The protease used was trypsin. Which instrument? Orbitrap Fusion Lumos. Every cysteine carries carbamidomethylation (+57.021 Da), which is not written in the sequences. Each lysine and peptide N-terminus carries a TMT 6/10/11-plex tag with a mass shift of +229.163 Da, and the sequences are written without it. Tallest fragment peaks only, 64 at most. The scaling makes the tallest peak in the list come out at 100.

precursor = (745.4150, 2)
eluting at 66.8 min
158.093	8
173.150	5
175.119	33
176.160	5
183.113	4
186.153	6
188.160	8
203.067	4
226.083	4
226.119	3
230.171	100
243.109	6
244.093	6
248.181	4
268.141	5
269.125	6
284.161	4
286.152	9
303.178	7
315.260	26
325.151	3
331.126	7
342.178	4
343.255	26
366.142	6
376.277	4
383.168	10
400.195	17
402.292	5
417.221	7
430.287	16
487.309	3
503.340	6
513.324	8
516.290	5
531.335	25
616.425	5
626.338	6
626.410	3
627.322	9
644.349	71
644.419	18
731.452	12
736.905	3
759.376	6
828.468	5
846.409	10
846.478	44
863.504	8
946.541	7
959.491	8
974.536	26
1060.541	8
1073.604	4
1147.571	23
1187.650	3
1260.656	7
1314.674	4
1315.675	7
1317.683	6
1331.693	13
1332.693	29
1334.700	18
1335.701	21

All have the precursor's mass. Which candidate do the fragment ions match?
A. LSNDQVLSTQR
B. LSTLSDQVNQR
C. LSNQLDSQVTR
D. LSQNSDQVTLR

B, peptide LSTLSDQVNQR. Count the b and y ions that match: 7 for A, 19 for B, 5 for C and 5 for D.

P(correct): 0.99
Interpreted peaks:
m/z 158.093: y1-NH3
m/z 175.119: y1
m/z 203.067: internal SD
m/z 230.171: tag ion
m/z 243.109: internal NQ
m/z 244.093: internal DQ
m/z 286.152: y2-NH3
m/z 303.178: y2
m/z 315.260: a1
m/z 331.126: internal SDQ
m/z 342.178: internal QVN
m/z 343.255: b1
m/z 400.195: y3-NH3
m/z 402.292: a2
m/z 417.221: y3
m/z 430.287: b2
m/z 503.340: a3
m/z 513.324: b3-H2O
m/z 516.290: y4
m/z 531.335: b3
m/z 616.425: a4
m/z 626.410: b4-H2O
m/z 627.322: y5-NH3
m/z 644.349: y5
m/z 644.419: b4
m/z 731.452: b5
m/z 736.905: precursor-NH3++
m/z 759.376: y6
m/z 828.468: b6-H2O
m/z 846.409: y7
m/z 846.478: b6
m/z 946.541: a7
m/z 959.491: y8
m/z 974.536: b7
m/z 1060.541: y9
m/z 1073.604: b8
m/z 1147.571: y10
m/z 1187.650: b9